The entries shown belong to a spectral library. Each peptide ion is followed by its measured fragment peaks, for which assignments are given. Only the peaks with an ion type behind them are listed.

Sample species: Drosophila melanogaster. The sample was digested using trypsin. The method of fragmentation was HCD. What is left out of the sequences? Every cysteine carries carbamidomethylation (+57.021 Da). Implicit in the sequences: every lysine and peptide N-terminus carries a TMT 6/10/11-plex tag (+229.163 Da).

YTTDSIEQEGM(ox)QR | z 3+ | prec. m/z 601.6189
    158.093/9 y1-NH3
    175.119/37 y1
    230.170/26 whole tag
    286.151/9 y2-NH3
    303.178/11 y2
    393.234/17 b1
    443.237/33 y4-CH4SO
    494.283/14 b2
    507.236/18 y4
    572.279/23 y5-CH4SO
    577.319/7 b3-H2O
    595.331/11 b3
    636.277/10 y5
    700.338/30 y6-CH4SO
    710.357/100 b4
    764.337/6 y6
    769.391/9 a5
    779.379/29 b5-H2O
    797.390/60 b5
    829.381/24 y7-CH4SO
    882.478/7 a6
    910.474/8 b6
P(correct): 99%

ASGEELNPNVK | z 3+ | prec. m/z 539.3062
    230.170/100 whole tag
    376.276/65 y1
    445.262/29 b3
    475.346/19 y2
    546.310/10 a4
    572.363/11 y3-NH3
    574.305/35 b4
    589.389/21 y3
    675.353/22 a5
    686.441/27 y4
    703.348/57 b5
    816.433/12 b6
P(correct): 99%

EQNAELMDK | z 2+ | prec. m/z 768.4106
    230.170/100 whole tag
    331.218/21 a1
    359.214/38 b1
    376.277/66 y1
    459.278/9 a2
    487.273/25 b2
    491.304/18 y2
    573.322/12 a3
    601.316/25 b3
    622.345/21 y3
    644.358/15 a4
    672.353/27 b4
    735.429/21 y4
    759.899/12 p-NH3++
    773.401/17 a5
    784.369/3 b5-NH3
    801.396/57 b5
    864.472/14 y5
    886.487/6 a6
    914.481/33 b6
    935.510/11 y6
    1045.521/12 b7
    1049.554/12 y7
    1143.521/4 b8-NH3
    1160.548/32 b8
    1177.612/8 y8
P(correct): 99%

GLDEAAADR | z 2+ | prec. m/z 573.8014
    102.055/9 imm E
    112.087/12 imm R-NH3
    115.087/11 internal AA-CO
    143.082/7 internal AA
    158.093/29 y1-NH3
    175.119/100 y1
    217.082/7 internal DE-CO
    230.170/45 whole tag
    245.077/14 internal DE
    259.197/5 a1
    273.119/15 y2-NH3
    287.191/13 b1
    290.146/6 y2
    316.114/9 internal DEA
    344.156/8 y3-NH3
    372.281/9 a2
    400.276/6 b2
    432.220/6 y4
    503.257/12 y5
    515.303/34 b3
    616.349/9 a4
    632.300/20 y6
    644.346/44 b4
    687.388/8 a5
    715.382/28 b5
    786.420/8 b6
P(correct): 99%